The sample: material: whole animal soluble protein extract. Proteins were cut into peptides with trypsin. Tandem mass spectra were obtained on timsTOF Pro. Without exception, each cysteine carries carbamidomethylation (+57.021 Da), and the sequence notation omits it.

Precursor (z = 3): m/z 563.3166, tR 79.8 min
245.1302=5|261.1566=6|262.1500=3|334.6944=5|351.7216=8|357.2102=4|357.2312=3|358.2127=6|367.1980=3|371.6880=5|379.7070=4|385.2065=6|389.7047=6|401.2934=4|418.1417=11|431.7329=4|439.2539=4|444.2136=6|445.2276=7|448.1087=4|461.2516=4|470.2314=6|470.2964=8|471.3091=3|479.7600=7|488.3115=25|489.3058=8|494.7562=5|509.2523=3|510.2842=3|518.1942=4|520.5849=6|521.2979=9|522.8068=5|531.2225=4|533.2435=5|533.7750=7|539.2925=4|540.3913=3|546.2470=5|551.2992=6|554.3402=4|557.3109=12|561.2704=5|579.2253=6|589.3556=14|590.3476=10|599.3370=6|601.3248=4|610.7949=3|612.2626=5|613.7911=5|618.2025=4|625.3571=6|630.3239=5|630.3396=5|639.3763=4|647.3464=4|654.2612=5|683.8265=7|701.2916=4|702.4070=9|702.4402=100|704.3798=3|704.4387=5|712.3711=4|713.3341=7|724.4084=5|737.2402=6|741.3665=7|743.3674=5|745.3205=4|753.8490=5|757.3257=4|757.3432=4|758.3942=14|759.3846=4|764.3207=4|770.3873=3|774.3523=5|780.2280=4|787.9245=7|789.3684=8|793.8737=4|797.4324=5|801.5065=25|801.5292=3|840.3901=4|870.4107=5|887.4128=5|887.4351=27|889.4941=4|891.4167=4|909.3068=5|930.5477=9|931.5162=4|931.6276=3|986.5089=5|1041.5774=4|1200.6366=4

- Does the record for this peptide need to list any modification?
  No, there is none to report.

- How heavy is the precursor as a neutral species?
  The m/z less the proton mass (1.00728), all multiplied by 3, is 1686.928 Da.

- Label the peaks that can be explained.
  y4 488.3115, y5 +T 589.3556, y6 +L 702.4402, y6++ 351.7216, y7 +V 801.5065, y8 +E 930.5477, y13++ 787.9245, b3 +LKD 357.2102, b4 +I 470.2964, b5 +C 630.3239, b6 +Q 758.3942, b7 +E 887.4351, b7++ 444.2136, b8 +V 986.5089, b10 +LT 1200.6366, y9-NH3 1041.5774, y9-NH3++ 521.2979, b6-NH3 741.3665, b7-NH3 870.4107, precursor-H2O+++ 557.3109, internal CQE 418.1417, internal ICQE 531.2225

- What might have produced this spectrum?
  LKDICQEVLTLLDK (high)

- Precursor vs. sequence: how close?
  Compared with the calculated m/z (563.3148), the error amounts to +3.2 ppm.